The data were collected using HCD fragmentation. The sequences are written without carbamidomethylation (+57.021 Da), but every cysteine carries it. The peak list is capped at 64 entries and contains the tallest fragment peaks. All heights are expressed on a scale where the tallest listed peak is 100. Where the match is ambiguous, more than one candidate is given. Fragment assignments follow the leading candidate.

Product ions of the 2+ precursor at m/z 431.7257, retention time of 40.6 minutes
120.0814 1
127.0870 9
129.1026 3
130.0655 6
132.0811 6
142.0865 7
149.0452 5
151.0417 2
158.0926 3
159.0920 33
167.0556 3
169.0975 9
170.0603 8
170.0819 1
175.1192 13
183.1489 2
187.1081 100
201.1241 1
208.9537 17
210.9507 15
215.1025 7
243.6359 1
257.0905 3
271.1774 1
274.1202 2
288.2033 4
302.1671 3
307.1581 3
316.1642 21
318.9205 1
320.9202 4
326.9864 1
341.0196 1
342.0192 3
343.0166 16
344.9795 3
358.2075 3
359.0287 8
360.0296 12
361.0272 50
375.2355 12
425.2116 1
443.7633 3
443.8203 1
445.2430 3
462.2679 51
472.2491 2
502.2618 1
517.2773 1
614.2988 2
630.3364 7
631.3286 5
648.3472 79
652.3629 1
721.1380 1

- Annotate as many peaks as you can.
  175.1192	y(1)+ +R
288.2033	y(2)+ +L
375.2355	y(3)+ +S
462.2679	y(4)+ +S
648.3472	y(5)+ +W
215.1025	b(2)+ +DV
158.0926	y(1)-NH3+
271.1774	y(2)-NH3+
358.2075	y(3)-NH3+
445.2430	y(4)-NH3+
630.3364	y(5)-H2O+
316.1642	y(5)-NH3++
187.1081	a(2)+
201.1241	int. SL
274.1202	int. WS
159.0920	imm(W)

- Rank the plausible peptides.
  DVWSSLR - confident

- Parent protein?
  Bifunctional phosphoribosylaminoimidazole carboxylase/phosphoribosylaminoimidazole succinocarboxamide synthetase (PAICS, P22234), residues 361 to 367.

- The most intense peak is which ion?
  Peak at m/z 187.1081, assigned a(2)+: the first 2 residues (DV), charge 1+, minus CO.

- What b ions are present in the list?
  b2.

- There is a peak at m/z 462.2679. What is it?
  m/z 462.2679 is labelled y(4)+, which refers to the last 4 residues (SSLR), charge 1+.